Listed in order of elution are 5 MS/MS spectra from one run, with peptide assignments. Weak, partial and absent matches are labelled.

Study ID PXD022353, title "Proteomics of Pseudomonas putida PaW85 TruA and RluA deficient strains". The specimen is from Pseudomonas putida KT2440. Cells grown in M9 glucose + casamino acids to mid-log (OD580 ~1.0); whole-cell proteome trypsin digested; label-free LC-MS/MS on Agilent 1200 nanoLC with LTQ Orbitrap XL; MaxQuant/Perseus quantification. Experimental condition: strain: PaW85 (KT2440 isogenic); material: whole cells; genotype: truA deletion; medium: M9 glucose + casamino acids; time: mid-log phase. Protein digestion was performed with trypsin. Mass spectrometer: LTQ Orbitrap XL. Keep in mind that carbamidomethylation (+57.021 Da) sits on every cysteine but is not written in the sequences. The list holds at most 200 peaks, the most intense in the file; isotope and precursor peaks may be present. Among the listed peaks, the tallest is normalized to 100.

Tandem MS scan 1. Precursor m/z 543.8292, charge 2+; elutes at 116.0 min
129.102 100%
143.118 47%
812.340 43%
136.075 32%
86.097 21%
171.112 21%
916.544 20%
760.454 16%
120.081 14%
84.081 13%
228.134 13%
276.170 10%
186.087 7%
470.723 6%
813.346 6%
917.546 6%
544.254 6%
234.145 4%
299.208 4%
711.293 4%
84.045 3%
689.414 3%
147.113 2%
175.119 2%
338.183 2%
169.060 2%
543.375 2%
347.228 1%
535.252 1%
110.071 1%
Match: AVGVATQLLSK - 99%
Marked peaks:
y1 147.113
y2 234.145
y3 347.228
y6 689.414
y7 760.454
y9 916.544
b2 171.112
b3 228.134
y1-18 129.102
a2 143.118
imm. Q-17 84.045
imm. K-17 84.081
imm. L/I 86.097
y9 iso1 917.546

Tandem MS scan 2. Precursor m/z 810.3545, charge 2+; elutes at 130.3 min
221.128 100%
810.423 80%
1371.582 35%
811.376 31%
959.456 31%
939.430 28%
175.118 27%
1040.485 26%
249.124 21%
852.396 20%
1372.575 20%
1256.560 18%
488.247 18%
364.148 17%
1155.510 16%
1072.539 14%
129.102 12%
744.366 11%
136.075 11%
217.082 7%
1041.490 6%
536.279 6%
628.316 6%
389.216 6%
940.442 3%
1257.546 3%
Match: TFDTDTSGQMFVDR - 99%
Marked peaks:
y1 175.118
y3 389.216
y4 536.279
y7 852.396
y8 939.430
y9 1040.485
y10 1155.510
y11 1256.560
y12 1371.582
b2 249.124
b3 364.148
a2 221.128
int. DT 217.082
y9 iso1 1041.490
y12 iso1 1372.575

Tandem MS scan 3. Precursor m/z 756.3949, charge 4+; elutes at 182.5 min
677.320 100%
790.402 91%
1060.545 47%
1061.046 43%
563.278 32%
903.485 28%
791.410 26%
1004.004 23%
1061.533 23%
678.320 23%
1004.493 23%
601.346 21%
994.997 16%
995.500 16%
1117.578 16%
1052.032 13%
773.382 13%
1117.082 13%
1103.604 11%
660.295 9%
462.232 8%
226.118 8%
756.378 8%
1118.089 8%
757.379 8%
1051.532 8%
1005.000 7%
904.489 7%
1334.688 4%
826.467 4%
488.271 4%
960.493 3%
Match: VTEGRPHVVDMIKNDEVSLIINTTEGR - 90%
Marked peaks:
y4 462.232
y5 563.278
y6 677.320
y7 790.402
y8 903.485
y10 1103.604
b9^2 488.271
b12 1334.688
b17^2 960.493
b18^2 1004.004
b19^2 1060.545
b20^2 1117.082
y6-17 660.295
y7-17 773.382
b18-18^2 994.997
b19-18^2 1051.532
b19-17^2 1052.032
y6 iso1 678.320
y7 iso1 791.410
y8 iso1 904.489
b18-18^2 iso1 995.500
b19^2 iso1 1061.046
b20^2 iso1 1117.578
b20^2 iso2 1118.089

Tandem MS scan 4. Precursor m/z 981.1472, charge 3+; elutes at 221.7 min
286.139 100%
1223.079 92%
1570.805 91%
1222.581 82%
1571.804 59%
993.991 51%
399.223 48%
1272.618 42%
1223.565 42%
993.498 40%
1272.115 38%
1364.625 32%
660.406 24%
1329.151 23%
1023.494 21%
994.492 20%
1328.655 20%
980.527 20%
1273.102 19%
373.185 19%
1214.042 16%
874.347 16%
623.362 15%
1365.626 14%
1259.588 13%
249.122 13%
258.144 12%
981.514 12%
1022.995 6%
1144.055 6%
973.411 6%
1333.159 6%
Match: DGILVSASCSMHLPEDDLNNILLTSAR - 60%
Marked peaks:
y6 660.406
y14 1570.805
y22^2 1222.581
y23^2 1272.115
y24^2 1328.655
b3 286.139
b4 399.223
a3 258.144
y22^2 iso1 1223.079
y23^2 iso1 1272.618
y24^2 iso1 1329.151
y14 iso1 1571.804

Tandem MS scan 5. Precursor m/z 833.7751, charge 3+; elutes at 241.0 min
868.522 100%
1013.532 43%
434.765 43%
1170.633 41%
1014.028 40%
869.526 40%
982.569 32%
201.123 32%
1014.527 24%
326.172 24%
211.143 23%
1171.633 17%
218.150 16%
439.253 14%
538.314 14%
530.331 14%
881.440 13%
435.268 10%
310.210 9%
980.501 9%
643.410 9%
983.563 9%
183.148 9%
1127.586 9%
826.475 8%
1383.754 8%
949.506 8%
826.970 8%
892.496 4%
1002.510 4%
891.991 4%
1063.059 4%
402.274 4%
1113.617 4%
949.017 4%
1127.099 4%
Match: DLPLVSACIFGGVGMNPQIQAIAK - 99%
Marked peaks:
y2 218.150
y4 402.274
y5 530.331
y6 643.410
y8 868.522
y8^2 434.765
y9 982.569
y10 1113.617
y11 1170.633
y14 1383.754
b3 326.172
b4 439.253
b5 538.314
y22-18^2 1127.099
y22-17^2 1127.586
a2 201.123
int. LP-28 183.148
int. LP 211.143
y8^2 iso1 435.268
y8 iso1 869.526
y9 iso1 983.563
y11 iso1 1171.633